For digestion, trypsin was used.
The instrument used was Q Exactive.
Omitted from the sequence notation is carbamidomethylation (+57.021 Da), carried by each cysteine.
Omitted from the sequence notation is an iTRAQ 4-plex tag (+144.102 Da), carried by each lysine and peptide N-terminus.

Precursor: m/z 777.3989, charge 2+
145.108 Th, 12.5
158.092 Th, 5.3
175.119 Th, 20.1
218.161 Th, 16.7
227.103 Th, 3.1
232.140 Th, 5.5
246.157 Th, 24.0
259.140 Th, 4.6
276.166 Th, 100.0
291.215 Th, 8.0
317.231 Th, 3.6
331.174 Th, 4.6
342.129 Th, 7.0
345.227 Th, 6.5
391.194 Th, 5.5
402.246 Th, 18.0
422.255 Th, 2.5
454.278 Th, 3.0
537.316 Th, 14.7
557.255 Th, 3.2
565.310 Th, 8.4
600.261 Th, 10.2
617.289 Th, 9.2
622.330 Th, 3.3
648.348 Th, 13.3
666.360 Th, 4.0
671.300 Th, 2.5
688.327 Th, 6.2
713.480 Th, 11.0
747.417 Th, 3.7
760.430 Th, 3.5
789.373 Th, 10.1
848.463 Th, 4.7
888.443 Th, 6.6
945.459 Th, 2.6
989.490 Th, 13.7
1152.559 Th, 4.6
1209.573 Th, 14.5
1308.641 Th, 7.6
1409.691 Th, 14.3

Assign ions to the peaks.
- 175.12: y1
- 276.17: y2
- 391.19: y3
- 617.29: y5
- 688.33: y6
- 789.37: y7
- 888.44: y8
- 989.49: y9
- 1152.56: y10
- 1209.57: y11
- 1308.64: y12
- 246.16: b1
- 345.23: b2
- 402.25: b3
- 565.31: b4
- 666.36: b5
- 158.09: y1-17
- 259.14: y2-17
- 600.26: y5-17
- 671.30: y6-17
- 648.35: b5-18
- 747.42: b6-18
- 848.46: b7-18
- 218.16: a1
- 317.23: a2
- 537.32: a4
- 227.10: internal PE
- 342.13: internal PED
- 145.11: tag ion

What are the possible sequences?
TVGYTVTAPEDTR, confident, 99%

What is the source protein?
Phosphomannomutase 2 (Pmm2, Q9Z2M7), residues 222 to 234.

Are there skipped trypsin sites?
No site was missed.